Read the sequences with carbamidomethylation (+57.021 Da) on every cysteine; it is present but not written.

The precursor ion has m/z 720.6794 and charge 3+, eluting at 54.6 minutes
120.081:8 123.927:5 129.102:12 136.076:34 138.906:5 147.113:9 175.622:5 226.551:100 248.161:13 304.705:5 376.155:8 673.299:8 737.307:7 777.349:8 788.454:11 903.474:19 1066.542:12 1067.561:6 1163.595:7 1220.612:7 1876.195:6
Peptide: NSQGKDFYGPYDAQELVTK (prob. 0.90)
Formula: C96H142N24O33
Calculated mass: 2159.0171 Da
Precursor error: -0.3 ppm
Bond coverage: 8 of 18
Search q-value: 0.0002
Stretches of unproven order: N1-F7, A13-V17
Explained peaks: 120.081 immonium F | 129.102 y1-H2O | 136.076 immonium Y | 147.113 y1 | 248.161 y2 | 777.349 b7 | 788.454 y7 | 903.474 y8 | 1066.542 y9 | 1163.595 y10 | 1220.612 y11

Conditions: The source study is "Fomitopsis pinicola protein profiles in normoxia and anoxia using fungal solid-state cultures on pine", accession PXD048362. Biological source: Fomitopsis pinicola. Protein cleavage by trypsin. The peptides were measured on Orbitrap Exploris 480.